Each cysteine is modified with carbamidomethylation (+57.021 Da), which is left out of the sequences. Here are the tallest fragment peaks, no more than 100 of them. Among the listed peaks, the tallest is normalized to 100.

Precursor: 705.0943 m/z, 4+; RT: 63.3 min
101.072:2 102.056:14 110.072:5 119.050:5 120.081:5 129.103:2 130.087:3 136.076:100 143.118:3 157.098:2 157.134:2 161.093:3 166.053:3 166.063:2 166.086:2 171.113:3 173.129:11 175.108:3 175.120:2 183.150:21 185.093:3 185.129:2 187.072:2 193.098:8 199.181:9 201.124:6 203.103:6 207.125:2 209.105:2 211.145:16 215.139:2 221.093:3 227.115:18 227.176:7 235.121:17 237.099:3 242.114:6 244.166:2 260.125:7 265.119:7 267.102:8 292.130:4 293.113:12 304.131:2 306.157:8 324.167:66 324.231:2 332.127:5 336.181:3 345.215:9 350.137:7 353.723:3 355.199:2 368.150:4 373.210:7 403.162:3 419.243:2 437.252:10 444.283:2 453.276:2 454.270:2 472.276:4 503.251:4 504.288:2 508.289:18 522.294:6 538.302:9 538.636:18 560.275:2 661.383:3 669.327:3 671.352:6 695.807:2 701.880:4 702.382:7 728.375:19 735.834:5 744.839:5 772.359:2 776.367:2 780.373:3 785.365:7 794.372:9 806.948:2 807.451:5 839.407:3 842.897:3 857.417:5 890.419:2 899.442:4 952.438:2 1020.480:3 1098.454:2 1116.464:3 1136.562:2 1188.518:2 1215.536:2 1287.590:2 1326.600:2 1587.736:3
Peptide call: TTGIVM(+15.99)DSGDGVTHTVPIYEGYALPHA
P(correct): 0.99
Modified residues: oxidation on M6
Calculated mass: 2816.3327 Da
Error: +5.5 ppm
Bonds covered: 15 of 26
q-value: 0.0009
Precursor neutral mass: 2816.348 Da
Peptide ends: one end was not made by the enzyme
Assigned peaks: imm E = 102.056 | imm H = 110.072 | GV-CO internal = 129.103 | imm Y = 136.076 | GI-CO internal = 143.118 | GV internal = 157.098 | AL-CO internal = 157.134 | GI internal = 171.113 | VT-CO internal = 173.129 | a2 = 175.108 | PI-CO internal = 183.150 | b2-H2O = 185.093 | AL internal = 185.129 | EG internal = 187.072 | GY-CO internal = 193.098 | VT internal = 201.124 | b2 = 203.103 | PH-CO internal = 207.125 | y2-H2O = 209.105 | PI internal = 211.145 | GY internal = 221.093 | y2 = 227.115 | PH internal = 235.121 | b3-H2O = 242.114 | b3 = 260.125 | YE-CO internal = 265.119 | GYA internal = 292.130 | YE internal = 293.113 | y3-H2O = 306.157 | y3 = 324.167 | YEG-H2O internal = 332.127 | y6++ = 336.181 | a4 = 345.215 | YEG internal = 350.137 | b4-H2O = 355.199 | b4 = 373.210 | y4-H2O = 419.243 | y4 = 437.252 | a5 = 444.283 | b5-H2O = 454.270 | b5 = 472.276 | PIYE internal = 503.251 | y5 = 508.289 | PIYEG internal = 560.275 | y6 = 671.352 | y7 = 728.375 | b15-H2O++ = 735.834 | b15++ = 744.839 | b16-H2O++ = 785.365 | b16++ = 794.372 | y8-H2O = 839.407 | b17++ = 842.897 | y8 = 857.417 | b18++ = 899.442 | y9 = 1020.480 | b16 = 1587.736

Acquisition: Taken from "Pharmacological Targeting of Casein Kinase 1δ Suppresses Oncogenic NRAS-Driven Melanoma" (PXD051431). Sample species: Homo sapiens. Enzyme used for proteolysis: trypsin. Setup: Q Exactive, HCD.